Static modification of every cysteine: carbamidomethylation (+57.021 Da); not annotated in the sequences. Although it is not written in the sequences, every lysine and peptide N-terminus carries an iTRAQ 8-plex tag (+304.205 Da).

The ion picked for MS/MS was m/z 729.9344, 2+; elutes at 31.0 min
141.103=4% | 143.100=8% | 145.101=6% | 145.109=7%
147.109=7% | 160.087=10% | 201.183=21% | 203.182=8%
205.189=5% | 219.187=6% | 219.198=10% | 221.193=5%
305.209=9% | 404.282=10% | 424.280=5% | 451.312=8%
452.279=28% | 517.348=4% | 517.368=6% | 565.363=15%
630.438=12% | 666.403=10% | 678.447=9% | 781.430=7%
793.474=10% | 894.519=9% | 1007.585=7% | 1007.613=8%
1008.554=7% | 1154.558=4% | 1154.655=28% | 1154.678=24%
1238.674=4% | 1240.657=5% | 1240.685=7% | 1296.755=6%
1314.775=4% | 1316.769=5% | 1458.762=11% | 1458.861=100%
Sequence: FIIDNTK (favoured); else FLLDTNK (outside chance)
Neutral mass: 1457.854 Da
Explained peaks for the first candidate:
m/z 451.31: y1+
m/z 666.40: y3+
m/z 781.43: y4+
m/z 894.52: y5+
m/z 1007.61: y6+
m/z 452.28: b1+
m/z 565.36: b2+
m/z 678.45: b3+
m/z 793.47: b4+
m/z 1008.55: b6+
m/z 424.28: a1+
m/z 305.21: whole tag

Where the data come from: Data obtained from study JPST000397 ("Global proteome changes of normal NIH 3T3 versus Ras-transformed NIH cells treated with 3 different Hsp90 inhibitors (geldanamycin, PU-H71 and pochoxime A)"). The sample was prepared from Mus musculus. The sample: material: cultured fibroblast cells; time: 24 h treatment; medium: DMEM with 10% fetal bovine serum; mixed in run: normal NIH-3T3 and Ras-transformed NIH-3T3 cells treated with vehicle (DMSO), geldanamycin, PU-H71 or pochoxime A. Protease used: trypsin. Spectra from TripleTOF 5600.